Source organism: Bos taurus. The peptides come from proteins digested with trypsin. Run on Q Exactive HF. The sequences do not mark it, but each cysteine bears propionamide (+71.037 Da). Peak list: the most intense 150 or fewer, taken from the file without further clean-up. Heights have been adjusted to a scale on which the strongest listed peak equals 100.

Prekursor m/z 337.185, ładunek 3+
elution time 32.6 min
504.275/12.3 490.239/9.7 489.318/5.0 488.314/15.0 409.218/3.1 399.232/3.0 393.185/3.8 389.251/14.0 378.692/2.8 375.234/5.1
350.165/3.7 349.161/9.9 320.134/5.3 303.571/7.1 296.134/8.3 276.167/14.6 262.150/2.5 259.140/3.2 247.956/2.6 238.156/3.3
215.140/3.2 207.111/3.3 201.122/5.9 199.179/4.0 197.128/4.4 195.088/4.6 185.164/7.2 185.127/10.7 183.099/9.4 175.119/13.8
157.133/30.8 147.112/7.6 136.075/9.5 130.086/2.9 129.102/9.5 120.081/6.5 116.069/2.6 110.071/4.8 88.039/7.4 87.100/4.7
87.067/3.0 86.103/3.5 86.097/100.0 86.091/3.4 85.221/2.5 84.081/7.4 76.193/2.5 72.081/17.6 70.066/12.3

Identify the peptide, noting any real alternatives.
1. GHTPLDLTR - near certain

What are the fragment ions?
ion	m/z
immonium P	70.066
immonium L/I	86.097
immonium L/I isotope	87.100
immonium D	88.039
immonium H	110.071
y1	175.119
b2	195.088
int(LT-H2O)	197.128
int(LT)	215.140
y2-NH3	259.140
y2	276.167
b3	296.134
y3	389.251
b4	393.185
y7-H2O²⁺	399.232
b8-H2O²⁺	409.218
y4	504.275

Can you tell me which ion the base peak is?
The ion observed at m/z 86.097 is immonium L/I. It represents the immonium ion of leucine or isoleucine.

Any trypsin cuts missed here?
No missed sites.